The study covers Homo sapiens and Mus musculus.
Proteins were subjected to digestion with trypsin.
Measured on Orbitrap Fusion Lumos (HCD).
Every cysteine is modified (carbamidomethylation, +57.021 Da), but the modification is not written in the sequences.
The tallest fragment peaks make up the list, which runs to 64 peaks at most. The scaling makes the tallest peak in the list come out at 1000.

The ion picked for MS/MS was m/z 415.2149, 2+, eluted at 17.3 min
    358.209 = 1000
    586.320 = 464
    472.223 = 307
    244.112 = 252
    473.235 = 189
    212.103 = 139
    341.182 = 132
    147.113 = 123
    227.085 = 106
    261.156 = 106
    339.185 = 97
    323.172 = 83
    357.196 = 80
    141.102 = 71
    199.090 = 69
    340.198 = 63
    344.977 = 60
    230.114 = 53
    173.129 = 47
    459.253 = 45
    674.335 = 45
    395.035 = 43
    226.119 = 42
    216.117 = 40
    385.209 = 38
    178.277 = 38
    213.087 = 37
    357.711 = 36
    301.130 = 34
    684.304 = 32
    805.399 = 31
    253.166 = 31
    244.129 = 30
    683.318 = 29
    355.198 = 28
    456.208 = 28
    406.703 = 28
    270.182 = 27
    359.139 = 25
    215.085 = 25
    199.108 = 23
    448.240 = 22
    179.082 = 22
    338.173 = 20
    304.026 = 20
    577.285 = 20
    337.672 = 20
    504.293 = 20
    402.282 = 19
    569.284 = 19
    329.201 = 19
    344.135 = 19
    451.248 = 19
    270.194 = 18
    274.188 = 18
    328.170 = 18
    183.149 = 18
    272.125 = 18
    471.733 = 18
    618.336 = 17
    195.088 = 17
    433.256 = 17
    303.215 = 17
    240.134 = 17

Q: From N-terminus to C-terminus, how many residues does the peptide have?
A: Number of residues: 7.

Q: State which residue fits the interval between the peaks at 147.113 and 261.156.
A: The distance between the peaks is 114.043, which fits the residue mass of asparagine (N), 114.043.

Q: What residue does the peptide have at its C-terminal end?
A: Lysine, symbol K.

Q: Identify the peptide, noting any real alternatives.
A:
1. CPLTPNK: 90%

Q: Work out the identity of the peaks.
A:
m/z 147.11: y1
m/z 244.13: y2-17
m/z 261.16: y2
m/z 340.20: y3-18
m/z 341.18: y3-17
m/z 358.21: y3
m/z 406.70: precursor-17^2
m/z 459.25: y4
m/z 472.22: b4
m/z 683.32: b6

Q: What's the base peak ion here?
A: That's y3 at m/z 358.209, in other words the last 3 residues (PNK), charge 1+.

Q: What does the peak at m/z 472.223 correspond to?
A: At m/z 472.223 the ion is b4, which denotes the first 4 residues (CPLT), charge 1+.

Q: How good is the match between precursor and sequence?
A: Referenced to the computed m/z of 415.2155, the error is -1.4 ppm.